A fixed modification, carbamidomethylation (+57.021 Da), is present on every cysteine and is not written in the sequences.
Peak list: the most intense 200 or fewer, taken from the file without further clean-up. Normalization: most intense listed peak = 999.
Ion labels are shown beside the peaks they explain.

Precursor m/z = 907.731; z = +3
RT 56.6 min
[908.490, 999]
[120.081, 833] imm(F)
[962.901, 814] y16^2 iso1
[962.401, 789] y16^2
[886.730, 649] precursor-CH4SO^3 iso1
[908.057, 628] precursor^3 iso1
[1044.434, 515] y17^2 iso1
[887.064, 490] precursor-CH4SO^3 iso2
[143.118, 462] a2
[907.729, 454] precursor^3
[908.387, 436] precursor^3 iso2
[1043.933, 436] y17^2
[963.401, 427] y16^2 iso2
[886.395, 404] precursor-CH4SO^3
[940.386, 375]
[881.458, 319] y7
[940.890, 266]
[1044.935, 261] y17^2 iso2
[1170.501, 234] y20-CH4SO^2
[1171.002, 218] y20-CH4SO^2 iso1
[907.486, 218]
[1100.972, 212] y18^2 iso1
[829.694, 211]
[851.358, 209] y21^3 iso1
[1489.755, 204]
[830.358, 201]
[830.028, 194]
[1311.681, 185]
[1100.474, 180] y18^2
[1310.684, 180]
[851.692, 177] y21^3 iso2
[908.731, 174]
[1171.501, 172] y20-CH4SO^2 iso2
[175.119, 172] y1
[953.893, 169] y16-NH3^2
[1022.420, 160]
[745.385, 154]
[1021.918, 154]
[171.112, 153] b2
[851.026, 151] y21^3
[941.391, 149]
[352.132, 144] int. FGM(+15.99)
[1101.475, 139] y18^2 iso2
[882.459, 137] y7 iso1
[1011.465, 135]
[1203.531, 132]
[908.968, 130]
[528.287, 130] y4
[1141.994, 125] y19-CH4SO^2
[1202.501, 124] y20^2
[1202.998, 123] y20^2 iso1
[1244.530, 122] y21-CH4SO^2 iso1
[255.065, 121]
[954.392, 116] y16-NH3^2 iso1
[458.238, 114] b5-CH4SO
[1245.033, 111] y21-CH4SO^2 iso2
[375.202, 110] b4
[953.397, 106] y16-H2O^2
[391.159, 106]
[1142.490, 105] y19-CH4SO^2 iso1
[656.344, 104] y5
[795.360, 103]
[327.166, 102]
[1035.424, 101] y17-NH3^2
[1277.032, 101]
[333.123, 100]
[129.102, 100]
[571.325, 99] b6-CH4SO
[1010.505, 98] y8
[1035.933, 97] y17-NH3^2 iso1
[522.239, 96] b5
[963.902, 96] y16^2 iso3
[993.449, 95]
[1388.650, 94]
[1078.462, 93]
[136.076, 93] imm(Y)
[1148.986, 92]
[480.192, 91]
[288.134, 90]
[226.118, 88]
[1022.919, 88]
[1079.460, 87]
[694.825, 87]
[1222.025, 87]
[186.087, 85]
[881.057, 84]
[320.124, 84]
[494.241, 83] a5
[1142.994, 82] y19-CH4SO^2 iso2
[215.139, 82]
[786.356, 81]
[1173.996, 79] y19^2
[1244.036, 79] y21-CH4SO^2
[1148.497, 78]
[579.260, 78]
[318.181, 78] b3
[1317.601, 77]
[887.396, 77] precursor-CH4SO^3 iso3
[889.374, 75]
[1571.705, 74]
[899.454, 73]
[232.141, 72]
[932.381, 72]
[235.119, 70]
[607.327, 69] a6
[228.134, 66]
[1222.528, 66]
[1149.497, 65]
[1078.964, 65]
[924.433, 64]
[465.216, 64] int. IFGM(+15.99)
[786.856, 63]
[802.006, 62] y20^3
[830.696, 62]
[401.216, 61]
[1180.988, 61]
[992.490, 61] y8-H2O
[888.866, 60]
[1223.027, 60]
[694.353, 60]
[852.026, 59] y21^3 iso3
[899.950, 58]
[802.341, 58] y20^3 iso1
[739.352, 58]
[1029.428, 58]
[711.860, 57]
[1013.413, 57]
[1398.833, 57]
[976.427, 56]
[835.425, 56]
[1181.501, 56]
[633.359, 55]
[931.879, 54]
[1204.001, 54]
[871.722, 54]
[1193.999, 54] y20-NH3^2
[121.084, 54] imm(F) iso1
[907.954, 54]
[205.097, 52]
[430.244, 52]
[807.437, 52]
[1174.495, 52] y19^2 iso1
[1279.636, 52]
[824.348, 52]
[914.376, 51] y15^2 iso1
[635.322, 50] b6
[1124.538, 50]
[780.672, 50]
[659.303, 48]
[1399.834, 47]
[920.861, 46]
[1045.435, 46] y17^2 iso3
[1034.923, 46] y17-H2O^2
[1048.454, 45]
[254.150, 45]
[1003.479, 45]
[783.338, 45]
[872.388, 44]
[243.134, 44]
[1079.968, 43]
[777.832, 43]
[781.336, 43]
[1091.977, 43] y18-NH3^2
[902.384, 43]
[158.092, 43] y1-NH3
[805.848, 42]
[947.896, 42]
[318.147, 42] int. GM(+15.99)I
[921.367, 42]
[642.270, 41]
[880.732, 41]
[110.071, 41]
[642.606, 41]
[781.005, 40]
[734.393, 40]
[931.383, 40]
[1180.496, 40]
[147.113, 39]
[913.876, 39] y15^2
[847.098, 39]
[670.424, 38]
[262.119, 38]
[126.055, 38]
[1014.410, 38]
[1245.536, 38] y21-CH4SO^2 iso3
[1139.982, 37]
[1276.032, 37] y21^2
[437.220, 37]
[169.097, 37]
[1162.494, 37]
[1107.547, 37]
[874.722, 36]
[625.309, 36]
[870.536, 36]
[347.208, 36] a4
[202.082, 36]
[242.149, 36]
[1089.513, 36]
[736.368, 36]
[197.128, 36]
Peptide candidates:
#1 GIFGM(+15.99)IYPGCPSTFEEPQQPQQR with a potassium ion in place of a proton (+37.956 Da); the site is not settled: high
From protein: Glycinin G1 (GY1, P04776)
Observed mass: 2720.171 Da

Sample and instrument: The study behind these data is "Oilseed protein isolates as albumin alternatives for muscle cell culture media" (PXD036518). Sample conditions: organism: Glycine max; material: soybean protein isolate; extract: alkaline extraction, acid precipitation, soluble at pH 7.2, ultrafiltration 3 kDa. Enzymatic digestion was performed using trypsin. Instrument: Orbitrap Exploris 480 (fragmentation by HCD).